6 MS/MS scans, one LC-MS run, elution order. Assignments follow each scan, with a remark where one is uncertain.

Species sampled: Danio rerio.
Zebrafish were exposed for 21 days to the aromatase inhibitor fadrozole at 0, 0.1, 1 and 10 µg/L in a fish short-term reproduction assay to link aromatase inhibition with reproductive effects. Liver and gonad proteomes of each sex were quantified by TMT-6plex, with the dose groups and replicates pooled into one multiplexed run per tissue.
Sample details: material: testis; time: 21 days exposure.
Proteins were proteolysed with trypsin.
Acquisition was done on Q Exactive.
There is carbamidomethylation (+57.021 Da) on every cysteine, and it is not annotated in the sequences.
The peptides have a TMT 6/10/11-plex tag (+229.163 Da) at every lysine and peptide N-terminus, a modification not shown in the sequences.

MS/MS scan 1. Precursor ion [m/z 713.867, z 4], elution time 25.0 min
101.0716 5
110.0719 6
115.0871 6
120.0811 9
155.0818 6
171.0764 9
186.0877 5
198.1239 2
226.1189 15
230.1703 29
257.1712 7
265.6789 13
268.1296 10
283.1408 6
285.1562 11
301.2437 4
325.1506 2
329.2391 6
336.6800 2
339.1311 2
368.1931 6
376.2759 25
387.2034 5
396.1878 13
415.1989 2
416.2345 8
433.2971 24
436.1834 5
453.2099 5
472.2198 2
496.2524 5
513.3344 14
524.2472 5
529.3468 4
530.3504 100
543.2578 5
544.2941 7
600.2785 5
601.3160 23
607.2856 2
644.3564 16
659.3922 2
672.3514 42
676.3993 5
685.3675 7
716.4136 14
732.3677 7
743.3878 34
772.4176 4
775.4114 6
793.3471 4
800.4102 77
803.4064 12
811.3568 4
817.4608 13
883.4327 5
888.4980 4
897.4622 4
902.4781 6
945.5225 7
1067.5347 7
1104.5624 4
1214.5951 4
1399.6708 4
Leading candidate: unassigned

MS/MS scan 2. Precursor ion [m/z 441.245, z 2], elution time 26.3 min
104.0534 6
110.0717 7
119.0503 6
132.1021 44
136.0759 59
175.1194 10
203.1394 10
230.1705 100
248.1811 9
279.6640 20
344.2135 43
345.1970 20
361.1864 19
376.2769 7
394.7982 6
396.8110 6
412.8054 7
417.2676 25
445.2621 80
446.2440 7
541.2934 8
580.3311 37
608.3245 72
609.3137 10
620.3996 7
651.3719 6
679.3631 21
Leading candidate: unassigned

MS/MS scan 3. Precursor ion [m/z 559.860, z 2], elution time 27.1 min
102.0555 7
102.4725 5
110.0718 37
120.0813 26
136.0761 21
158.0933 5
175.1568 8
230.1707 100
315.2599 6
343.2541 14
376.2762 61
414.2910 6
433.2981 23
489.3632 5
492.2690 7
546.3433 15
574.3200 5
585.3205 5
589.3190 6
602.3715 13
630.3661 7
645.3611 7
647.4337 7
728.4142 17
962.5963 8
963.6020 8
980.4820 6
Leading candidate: unassigned

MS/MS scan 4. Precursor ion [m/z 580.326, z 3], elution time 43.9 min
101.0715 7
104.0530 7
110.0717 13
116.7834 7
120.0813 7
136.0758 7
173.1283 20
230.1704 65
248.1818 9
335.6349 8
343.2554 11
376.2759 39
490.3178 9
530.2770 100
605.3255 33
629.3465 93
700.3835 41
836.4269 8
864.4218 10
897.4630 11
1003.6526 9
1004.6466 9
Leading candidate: no peptide assigned

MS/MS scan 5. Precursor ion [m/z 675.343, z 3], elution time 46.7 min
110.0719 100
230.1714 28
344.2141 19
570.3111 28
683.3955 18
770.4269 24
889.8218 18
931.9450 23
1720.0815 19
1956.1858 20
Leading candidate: NPEISHMLNNPELMR
Reliability: fairly confident, 90%
Modified residues: only the fixed ones
Intensity explained: 73%
Protein's organism: Danio rerio
Peak identities: 110.0719 (Imm-H), 230.1714 (cleaved tag), 570.3111 (b3), 770.4269 (b5), 344.2141 (b1), 683.3955 (b4)

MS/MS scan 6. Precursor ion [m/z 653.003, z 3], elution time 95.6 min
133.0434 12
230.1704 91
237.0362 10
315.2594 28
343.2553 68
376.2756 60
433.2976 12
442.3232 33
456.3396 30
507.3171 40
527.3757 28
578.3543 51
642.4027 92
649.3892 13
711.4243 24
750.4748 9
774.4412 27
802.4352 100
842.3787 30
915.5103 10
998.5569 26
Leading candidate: not identified